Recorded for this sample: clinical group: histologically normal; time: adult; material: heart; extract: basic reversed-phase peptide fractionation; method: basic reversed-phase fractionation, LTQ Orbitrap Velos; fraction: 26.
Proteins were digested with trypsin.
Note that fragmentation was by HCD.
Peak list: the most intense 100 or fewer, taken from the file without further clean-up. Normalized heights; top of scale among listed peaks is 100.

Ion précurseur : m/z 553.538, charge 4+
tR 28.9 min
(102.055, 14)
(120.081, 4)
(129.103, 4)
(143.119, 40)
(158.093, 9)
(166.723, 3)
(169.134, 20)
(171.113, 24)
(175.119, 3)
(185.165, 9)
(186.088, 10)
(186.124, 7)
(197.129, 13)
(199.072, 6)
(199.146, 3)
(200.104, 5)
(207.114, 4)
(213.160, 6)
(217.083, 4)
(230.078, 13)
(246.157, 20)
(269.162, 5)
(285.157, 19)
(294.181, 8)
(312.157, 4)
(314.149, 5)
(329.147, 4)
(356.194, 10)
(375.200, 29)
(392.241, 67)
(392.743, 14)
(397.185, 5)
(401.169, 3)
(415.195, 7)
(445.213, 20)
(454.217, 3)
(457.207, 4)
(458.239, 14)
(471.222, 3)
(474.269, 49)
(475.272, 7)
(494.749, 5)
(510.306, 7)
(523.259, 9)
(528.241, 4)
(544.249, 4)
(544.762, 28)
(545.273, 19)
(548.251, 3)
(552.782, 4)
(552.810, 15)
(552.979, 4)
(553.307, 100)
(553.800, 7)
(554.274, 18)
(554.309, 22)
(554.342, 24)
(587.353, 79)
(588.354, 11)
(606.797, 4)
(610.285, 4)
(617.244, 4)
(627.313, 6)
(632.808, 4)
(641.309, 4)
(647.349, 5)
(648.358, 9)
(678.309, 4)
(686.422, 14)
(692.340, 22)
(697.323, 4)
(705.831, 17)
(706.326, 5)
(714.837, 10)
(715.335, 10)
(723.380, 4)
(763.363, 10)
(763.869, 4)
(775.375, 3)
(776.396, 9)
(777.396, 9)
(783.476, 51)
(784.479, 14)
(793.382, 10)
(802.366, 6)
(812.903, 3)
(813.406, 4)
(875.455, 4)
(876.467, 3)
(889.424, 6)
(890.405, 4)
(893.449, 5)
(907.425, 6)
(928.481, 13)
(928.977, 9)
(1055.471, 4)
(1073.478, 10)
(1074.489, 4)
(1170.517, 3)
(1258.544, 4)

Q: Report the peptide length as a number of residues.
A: Length: 22 residues.

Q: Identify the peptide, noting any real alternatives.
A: AVNAN(+0.98)GVGKPSDTSEPVLVEAR (very strong, 99%)

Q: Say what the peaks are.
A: y1 = 175.119 | y2 = 246.157 | y3 = 375.200 | y4 = 474.269 | y5 = 587.353 | y5 2+ = 294.181 | y6 = 686.422 | y7 = 783.476 | y7 2+ = 392.241 | y18 2+ = 928.481 | b2 = 171.113 | b3 = 285.157 | b4 = 356.194 | b5 = 471.222 | b6 = 528.241 | b7 = 627.313 | b13 2+ = 606.797 | b15 2+ = 714.837 | b16 2+ = 763.363 | b17 2+ = 812.903 | y1-NH3 = 158.093 | b7-NH3 = 610.285 | b14-H2O 2+ = 641.309 | b15-H2O 2+ = 705.831 | a2 = 143.119 | internal-PV-CO = 169.134 | internal-VL-CO = 185.165 | internal-NA = 186.088 | internal-GK = 186.124 | internal-PV = 197.129 | internal-DT-H2O = 199.072 | internal-VL = 213.160 | internal-DT = 217.083 | internal-N(+0.98)GVG = 329.147 | internal-PSDT = 401.169 | internal-PSDTSE = 617.244 | imm E = 102.055 | y7 2+ M+1 = 392.743 | y4 M+1 = 475.272 | y5 M+1 = 588.354 | b15 2+ M+1 = 715.335 | b16 2+ M+1 = 763.869 | y7 M+1 = 784.479 | b17 2+ M+1 = 813.406 | y18 2+ M+1 = 928.977

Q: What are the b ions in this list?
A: b2, b3, b4, b5, b6, b7, b13, b15, b16 and b17.